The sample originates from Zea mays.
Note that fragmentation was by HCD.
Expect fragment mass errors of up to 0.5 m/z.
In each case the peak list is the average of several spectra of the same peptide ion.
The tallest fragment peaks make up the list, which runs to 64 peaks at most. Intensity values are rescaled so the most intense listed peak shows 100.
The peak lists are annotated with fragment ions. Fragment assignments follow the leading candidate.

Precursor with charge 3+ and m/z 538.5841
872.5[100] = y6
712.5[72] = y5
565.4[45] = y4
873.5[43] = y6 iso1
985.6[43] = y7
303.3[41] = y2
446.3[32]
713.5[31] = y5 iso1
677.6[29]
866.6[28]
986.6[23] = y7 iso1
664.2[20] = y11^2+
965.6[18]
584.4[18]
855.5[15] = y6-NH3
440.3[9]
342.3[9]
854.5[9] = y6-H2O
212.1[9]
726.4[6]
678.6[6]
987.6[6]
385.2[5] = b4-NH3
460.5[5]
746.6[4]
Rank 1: DGDNGGLLC(cam)FFDRK
Assignment confidence: 0.90
Modified residues: carbamidomethylation on C9 | Theoretical neutral mass: 1612.7304 Da | Residues whose order the peaks leave open: D1-D3, N4-L7, F11-D12, R13-K14